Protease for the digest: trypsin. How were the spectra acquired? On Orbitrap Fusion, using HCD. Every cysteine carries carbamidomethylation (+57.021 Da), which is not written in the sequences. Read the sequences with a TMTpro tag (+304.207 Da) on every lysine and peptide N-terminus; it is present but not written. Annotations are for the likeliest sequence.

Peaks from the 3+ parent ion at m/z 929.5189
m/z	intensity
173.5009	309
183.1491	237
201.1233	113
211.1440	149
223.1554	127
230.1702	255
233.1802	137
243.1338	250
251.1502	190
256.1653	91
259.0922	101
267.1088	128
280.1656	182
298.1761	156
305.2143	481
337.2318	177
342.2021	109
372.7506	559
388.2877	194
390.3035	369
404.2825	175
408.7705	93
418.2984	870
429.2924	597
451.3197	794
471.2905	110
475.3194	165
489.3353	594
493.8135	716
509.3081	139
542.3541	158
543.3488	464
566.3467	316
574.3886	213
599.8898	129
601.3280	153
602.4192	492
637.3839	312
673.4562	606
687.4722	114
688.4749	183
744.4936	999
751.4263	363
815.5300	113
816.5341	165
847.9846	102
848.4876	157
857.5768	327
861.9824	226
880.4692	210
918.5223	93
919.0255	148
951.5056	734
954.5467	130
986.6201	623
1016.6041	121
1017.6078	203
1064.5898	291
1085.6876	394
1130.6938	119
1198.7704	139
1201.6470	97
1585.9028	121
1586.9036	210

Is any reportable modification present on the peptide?
No reportable modification.

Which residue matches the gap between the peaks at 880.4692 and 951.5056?
The gap comes to 71.0364. The residue that fits is alanine (A), residue mass 71.0371.

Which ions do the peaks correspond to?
{"451.3197": "y1 +K", "566.3467": "y2 +D", "637.3839": "y3 +A", "751.4263": "y4 +N", "880.4692": "y5 +E", "951.5056": "y6 +A", "1064.5898": "y7 +L", "1201.6470": "y8 +H", "601.3280": "y8^2+", "418.2984": "b1 +I", "489.3353": "b2 +A", "602.4192": "b3 +I", "673.4562": "b4 +A", "744.4936": "b5 +A", "857.5768": "b6 +L", "986.6201": "b7 +E", "1085.6876": "b8 +V", "1198.7704": "b9 +L", "1585.9028": "b12 +EEE", "861.9824": "b13^2+ +H", "918.5223": "b14^2+ +L", "390.3035": "a1", "223.1554": "internal HL-28", "243.1338": "internal LE", "251.1502": "internal HL", "256.1653": "internal AIA", "259.0922": "internal EE", "267.1088": "internal EH", "342.2021": "internal LEV", "305.2143": "intact tag", "919.0255": "b14^2+ isotope", "1586.9036": "b12 isotope"}

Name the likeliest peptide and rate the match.
IAIAALEVLEEEHLAENADK (0.99)

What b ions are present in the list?
b1, b2, b3, b4, b5, b6, b7, b8, b9, b12, b13 and b14.

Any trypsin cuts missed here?
None.

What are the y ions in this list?
y1, y2, y3, y4, y5, y6, y7 and y8.

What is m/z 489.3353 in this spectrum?
The peak at m/z 489.3353 is the ion b2, which here means the first 2 residues (IA), charge 1+.